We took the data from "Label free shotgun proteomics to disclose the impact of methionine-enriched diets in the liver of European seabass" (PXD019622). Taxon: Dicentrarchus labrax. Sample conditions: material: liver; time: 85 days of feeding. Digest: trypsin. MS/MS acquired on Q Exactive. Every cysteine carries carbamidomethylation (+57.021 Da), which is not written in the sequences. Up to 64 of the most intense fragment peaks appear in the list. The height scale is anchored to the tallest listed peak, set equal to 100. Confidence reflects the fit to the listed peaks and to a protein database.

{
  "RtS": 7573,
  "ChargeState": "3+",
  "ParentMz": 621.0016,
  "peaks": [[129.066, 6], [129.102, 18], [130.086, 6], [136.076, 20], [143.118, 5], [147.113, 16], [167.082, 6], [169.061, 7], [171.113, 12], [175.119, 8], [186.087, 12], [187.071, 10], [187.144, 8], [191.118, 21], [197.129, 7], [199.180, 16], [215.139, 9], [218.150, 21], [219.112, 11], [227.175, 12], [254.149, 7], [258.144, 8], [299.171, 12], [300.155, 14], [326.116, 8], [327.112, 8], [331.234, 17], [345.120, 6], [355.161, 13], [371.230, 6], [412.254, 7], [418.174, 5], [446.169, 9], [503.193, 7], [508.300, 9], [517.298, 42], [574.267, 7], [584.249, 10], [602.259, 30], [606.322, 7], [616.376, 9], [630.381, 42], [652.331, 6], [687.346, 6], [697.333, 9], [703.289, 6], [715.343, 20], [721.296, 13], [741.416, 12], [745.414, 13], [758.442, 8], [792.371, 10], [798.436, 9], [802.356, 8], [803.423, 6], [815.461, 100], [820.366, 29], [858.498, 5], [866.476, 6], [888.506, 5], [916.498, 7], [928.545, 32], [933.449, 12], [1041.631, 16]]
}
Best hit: FAPSCTGVLLGQLGEIAK
Assignment confidence: 0.99
Modified residues: only the fixed ones; Chemical formula: C83H137N21O25S; Monoisotopic mass: 1859.9815 Da; Explained intensity: 75%; Backbone bonds with an ion: 11 of 17; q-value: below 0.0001; Source protein: Guanine deaminase (gda, A0A8P4KJT6); Precursor neutral mass: 1859.983 Da; Order not shown by the fragments: F1-A2, P3-G7, G14-E15
Interpreted peaks: y8+ at 815.461 | y6+ at 630.381 | y5+ at 517.298 | y9+ at 928.545 | PSCTGV internal at 602.259 | b8+ at 820.366 | y2+ at 218.150 | a2+ at 191.118 | y1-H2O+ at 129.102 | y3+ at 331.234 | y10+ at 1041.631 | LL-CO internal at 199.180 | y1+ at 147.113 | LGE internal at 300.155 | b7+ at 721.296 | LL internal at 227.175 | LGQ internal at 299.171 | GQ internal at 186.087 | b9+ at 933.449 | LG internal at 171.113 | y7-NH3+ at 741.416 | b2+ at 219.112 | a8+ at 792.371 | GE internal at 187.071 | PSCT internal at 446.169 | y8-NH3+ at 798.436 | b8-H2O+ at 802.356 | TGV internal at 258.144 | PSC-H2O internal at 327.112 | y7+ at 758.442 | LLGQ internal at 412.254 | PSCTG internal at 503.193 | GE-H2O internal at 169.061 | y1-NH3+ at 130.086 | TGVL internal at 371.230 | PSC internal at 345.120 | b7-H2O+ at 703.289 | CTGV internal at 418.174 | LG-CO internal at 143.118